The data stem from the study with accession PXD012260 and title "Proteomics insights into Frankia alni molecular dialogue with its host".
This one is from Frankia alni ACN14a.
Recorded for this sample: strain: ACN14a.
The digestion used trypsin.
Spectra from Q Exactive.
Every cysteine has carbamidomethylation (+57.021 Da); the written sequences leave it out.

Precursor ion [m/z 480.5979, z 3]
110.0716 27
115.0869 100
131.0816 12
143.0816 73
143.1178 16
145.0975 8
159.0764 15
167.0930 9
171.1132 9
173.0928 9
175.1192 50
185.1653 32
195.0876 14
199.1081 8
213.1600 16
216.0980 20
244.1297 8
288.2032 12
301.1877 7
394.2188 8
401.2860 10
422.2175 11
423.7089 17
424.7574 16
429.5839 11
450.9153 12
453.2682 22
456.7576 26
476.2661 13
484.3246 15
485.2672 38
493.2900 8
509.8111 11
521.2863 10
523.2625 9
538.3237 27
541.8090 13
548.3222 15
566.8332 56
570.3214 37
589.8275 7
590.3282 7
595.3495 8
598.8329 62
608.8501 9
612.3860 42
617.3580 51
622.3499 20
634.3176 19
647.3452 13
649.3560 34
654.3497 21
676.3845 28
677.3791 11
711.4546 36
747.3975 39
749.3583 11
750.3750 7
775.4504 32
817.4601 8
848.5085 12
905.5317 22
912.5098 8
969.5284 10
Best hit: AATGGLGHVQM[Oxidation]ILR - secure
Modifications: oxidation on M11; Chemical formula: C61H106N20O18S; Error: +0.3 ppm; Intensity explained: 75%; Bond coverage: 12 of 13; From protein: Nitroreductase domain-containing protein (FRAAL1586, Q0RQD4); Protein positions: 279-292; Organism: Frankia alni; Residues the ladder does not order: none
Assignments: y1 +R 175.1192 | y2 +L 288.2032 | y3 +I 401.2860 | y4 +M[Oxidation] 548.3222 | y5 +Q 676.3845 | y6 +V 775.4504 | y7 +H 912.5098 | y7²⁺ 456.7576 | y8 +G 969.5284 | y8²⁺ 485.2672 | y9²⁺ +L 541.8090 | y10²⁺ +G 570.3214 | y11²⁺ +G 598.8329 | y12²⁺ +T 649.3560 | b2 +AA 143.0816 | b3 +T 244.1297 | y4-CH4SO 484.3246 | y5-CH4SO 612.3860 | y6-CH4SO 711.4546 | y7-CH4SO 848.5085 | y7-CH4SO²⁺ 424.7574 | y8-CH4SO 905.5317 | y8-CH4SO²⁺ 453.2682 | y9-CH4SO²⁺ 509.8111 | y10-CH4SO²⁺ 538.3237 | y11-CH4SO²⁺ 566.8332 | y12-CH4SO²⁺ 617.3580 | a2 115.0869 | int. TG-CO 131.0816 | int. GL-CO 143.1178 | int. AT-CO 145.0975 | int. TG 159.0764 | int. GH-CO 167.0930 | int. GL 171.1132 | int. AT 173.0928 | int. GH 195.0876 | int. TGG 216.0980 | int. GHVQ 422.2175 | immonium H 110.0716